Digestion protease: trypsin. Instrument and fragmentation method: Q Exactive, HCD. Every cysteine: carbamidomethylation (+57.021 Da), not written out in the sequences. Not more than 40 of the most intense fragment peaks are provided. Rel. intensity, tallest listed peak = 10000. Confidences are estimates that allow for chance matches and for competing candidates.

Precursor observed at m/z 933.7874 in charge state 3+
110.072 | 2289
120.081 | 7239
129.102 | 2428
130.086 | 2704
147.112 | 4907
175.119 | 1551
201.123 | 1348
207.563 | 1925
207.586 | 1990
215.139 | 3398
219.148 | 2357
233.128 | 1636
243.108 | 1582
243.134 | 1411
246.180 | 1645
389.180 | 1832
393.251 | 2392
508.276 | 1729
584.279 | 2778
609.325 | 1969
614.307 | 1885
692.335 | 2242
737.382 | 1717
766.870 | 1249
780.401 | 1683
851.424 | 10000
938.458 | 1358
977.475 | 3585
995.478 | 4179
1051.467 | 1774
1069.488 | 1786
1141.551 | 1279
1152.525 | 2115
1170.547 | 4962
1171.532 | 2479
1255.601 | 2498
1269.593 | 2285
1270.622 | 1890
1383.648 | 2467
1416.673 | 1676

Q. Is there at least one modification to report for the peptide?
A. Yes, the peptide bears dioxidation on W17.

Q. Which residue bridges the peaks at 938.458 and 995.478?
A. A difference of 57.020 is observed; it matches glycine (G), residue mass 57.021.

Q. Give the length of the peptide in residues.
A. Residues: 24.

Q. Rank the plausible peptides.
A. EIGFHPVGTGPYQFVTW[Dioxidation]NQTDFVK (probable, 90%)

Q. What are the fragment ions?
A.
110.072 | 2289 immonium H
120.081 | 7239 immonium F
129.102 | 2428 y1-H2O
130.086 | 2704 y1-NH3
147.112 | 4907 y1
175.119 | 1551 ?
201.123 | 1348 int VT
207.563 | 1925 ?
207.586 | 1990 ?
215.139 | 3398 a2
219.148 | 2357 ?
233.128 | 1636 ?
243.108 | 1582 int NQ
243.134 | 1411 b2
246.180 | 1645 y2
389.180 | 1832 int PYQ
393.251 | 2392 y3
508.276 | 1729 y4
584.279 | 2778 b5
609.325 | 1969 y5
614.307 | 1885 ?
692.335 | 2242 b13 2+
737.382 | 1717 y6
766.870 | 1249 ?
780.401 | 1683 b7
851.424 | 10000 y7
938.458 | 1358 b9
977.475 | 3585 b10-H2O
995.478 | 4179 b10
1051.467 | 1774 y8-H2O
1069.488 | 1786 y8
1141.551 | 1279 ?
1152.525 | 2115 y9-H2O
1170.547 | 4962 y9
1171.532 | 2479 ?
1255.601 | 2498 b12
1269.593 | 2285 y10
1270.622 | 1890 ?
1383.648 | 2467 b13
1416.673 | 1676 y11